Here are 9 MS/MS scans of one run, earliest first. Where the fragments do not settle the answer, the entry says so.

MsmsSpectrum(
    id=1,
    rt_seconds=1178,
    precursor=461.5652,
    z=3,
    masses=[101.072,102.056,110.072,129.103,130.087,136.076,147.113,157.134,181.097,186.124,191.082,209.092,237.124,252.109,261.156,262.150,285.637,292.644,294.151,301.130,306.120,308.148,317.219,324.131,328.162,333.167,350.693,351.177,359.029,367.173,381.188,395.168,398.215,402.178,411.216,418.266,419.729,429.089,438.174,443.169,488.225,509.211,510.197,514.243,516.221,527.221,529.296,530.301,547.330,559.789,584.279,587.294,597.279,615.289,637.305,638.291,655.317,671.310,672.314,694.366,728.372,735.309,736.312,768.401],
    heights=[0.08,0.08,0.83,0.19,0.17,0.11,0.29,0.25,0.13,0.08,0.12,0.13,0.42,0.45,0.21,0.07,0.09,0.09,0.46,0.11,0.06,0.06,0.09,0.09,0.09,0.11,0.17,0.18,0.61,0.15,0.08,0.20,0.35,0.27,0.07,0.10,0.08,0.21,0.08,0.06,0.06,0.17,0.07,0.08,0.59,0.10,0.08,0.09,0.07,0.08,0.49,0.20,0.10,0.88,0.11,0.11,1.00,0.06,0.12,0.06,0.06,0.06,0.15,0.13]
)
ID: TYHNVIAGEHNK
Assignment confidence: secure
Modifications: none; Backbone bonds with an ion: 9 of 11
Interpreted peaks: y1 at 147.113, y2 at 261.156, y3 at 398.215, y5 at 584.279, y5^2+ at 292.644, y6 at 655.317, y6^2+ at 328.162, y7 at 768.401, y10^2+ at 559.789, b3 at 402.178, b4 at 516.221, b5 at 615.289, b5^2+ at 308.148, b6 at 728.372, y1-H2O at 129.103, y1-NH3 at 130.087, y3-NH3 at 381.188, y6-H2O at 637.305, y6-NH3 at 638.291, b5-H2O at 597.279, a2 at 237.124, a4 at 488.225, a5 at 587.294, HN internal at 252.109, YH internal at 301.130, GEH-H2O internal at 306.120, GEH internal at 324.131, HNV internal at 351.177, AGEH internal at 395.168, GEHN internal at 438.174, YHNV internal at 514.243, Imm-E at 102.056, Imm-H at 110.072, Imm-Y at 136.076

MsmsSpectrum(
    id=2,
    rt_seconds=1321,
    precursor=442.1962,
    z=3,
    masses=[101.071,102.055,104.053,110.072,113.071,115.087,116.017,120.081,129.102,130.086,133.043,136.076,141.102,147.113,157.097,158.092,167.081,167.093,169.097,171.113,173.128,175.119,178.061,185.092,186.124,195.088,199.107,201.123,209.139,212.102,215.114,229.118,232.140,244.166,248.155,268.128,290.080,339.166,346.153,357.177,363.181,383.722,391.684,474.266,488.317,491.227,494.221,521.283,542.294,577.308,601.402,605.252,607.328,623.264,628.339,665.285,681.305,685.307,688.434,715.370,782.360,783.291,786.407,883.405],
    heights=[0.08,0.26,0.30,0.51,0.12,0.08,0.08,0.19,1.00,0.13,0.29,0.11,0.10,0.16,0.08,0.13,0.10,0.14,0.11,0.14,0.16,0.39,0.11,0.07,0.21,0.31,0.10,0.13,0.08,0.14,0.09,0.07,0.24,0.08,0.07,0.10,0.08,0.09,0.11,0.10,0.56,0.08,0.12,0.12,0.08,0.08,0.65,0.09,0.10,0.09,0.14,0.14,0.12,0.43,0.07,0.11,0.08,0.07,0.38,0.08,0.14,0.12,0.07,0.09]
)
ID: GKPTSAC(cam)EMMGR
Assignment confidence: probable
Modifications: carbamidomethylation on C7; Backbone bonds with an ion: 7 of 11
Interpreted peaks: y1 at 175.119, y2 at 232.140, y3 at 363.181, y4 at 494.221, y5 at 623.264, y6 at 783.291, b2 at 186.124, b6 at 542.294, y1-NH3 at 158.092, y2-NH3 at 215.114, y3-NH3 at 346.153, y5-H2O at 605.252, b2-NH3 at 169.097, PTSA internal at 357.177, Imm-E at 102.055, Imm-M at 104.053, Imm-C(cam) at 133.043

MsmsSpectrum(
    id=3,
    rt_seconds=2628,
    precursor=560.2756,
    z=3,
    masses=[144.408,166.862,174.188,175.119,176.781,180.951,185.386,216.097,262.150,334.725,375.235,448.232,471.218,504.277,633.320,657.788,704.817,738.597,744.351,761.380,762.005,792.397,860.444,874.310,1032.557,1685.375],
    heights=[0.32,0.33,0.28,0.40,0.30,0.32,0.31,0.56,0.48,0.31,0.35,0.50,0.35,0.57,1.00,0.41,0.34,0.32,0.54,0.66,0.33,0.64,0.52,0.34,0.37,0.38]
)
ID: NPHVQDQVQEELSR
Assignment confidence: secure
Modifications: none; Backbone bonds with an ion: 8 of 13
Interpreted peaks: y1 at 175.119, y2 at 262.150, y3 at 375.235, y4 at 504.277, y5 at 633.320, y6 at 761.380, y7 at 860.444, b4 at 448.232, y6-NH3 at 744.351, VQDQ internal at 471.218

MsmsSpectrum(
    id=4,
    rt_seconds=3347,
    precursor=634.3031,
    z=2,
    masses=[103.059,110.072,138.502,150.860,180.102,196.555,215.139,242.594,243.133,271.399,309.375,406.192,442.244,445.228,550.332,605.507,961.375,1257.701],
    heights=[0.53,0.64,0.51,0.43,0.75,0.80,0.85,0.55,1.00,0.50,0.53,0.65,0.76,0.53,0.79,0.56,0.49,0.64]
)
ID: LEEAC(cam)DIYVR
Assignment confidence: uncertain
Interpreted peaks: y4 at 550.332, b2 at 243.133, a2 at 215.139

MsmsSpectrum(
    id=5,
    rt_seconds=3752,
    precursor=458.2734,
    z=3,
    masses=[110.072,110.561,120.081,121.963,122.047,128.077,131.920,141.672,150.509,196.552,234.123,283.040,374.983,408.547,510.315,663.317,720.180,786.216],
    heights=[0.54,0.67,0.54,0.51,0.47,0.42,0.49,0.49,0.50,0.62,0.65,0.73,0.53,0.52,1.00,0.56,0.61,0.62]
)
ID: LHALVESLVVHR
Assignment confidence: uncertain
Interpreted peaks: y4 at 510.315, Imm-H at 110.072

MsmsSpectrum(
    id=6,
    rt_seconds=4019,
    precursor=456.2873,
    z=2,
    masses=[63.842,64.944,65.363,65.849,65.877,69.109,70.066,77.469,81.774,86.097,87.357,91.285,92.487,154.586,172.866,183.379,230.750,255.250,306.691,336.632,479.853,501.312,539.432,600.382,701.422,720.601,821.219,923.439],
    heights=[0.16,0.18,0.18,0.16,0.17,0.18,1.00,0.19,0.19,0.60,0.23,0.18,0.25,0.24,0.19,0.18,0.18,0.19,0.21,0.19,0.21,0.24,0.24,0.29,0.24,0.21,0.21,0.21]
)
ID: LPTVLNVR
Assignment confidence: probable
Modifications: none; Backbone bonds with an ion: 3 of 7
Interpreted peaks: y4 at 501.312, y5 at 600.382, y6 at 701.422, Imm-P at 70.066, Imm-L/I at 86.097

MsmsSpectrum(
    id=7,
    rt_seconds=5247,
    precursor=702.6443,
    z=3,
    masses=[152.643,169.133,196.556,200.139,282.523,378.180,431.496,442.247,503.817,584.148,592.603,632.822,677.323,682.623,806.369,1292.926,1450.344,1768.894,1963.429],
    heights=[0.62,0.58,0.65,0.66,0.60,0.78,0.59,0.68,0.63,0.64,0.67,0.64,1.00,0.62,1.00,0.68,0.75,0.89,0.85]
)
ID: SPDEASIDQDELEAEVC(cam)AK
Assignment confidence: uncertain
Interpreted peaks: y3 at 378.180, y6 at 677.323, y7 at 806.369, y2-H2O at 200.139

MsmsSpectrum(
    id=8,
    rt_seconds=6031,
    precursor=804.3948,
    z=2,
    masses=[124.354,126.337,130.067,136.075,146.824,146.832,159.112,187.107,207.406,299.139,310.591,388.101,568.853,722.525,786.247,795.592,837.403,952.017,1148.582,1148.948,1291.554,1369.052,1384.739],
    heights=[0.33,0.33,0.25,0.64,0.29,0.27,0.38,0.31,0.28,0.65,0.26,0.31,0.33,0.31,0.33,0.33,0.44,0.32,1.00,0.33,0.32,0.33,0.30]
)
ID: SVSDAPITQFINC(cam)R
Assignment confidence: uncertain
Interpreted peaks: y6 at 837.403, y9 at 1148.582, b2 at 187.107, a2 at 159.112

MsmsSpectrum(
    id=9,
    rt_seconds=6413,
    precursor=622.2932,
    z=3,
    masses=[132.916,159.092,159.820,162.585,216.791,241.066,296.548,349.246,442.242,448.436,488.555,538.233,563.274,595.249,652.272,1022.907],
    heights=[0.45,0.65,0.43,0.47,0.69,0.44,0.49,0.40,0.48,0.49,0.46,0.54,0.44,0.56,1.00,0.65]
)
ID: VDAILC(cam)VAGGWAGGSC(cam)GSK
Assignment confidence: uncertain
Interpreted peaks: y5 at 538.233, y6 at 595.249, y7 at 652.272, Imm-W at 159.092

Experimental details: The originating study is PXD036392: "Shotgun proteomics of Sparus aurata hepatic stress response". In terms of species, the sample is from Sparus aurata. Experimental condition: material: liver; trial: net handling; time: 45 days. Proteins were cut into peptides with trypsin. The mass spectrometer used for acquisition was Q Exactive.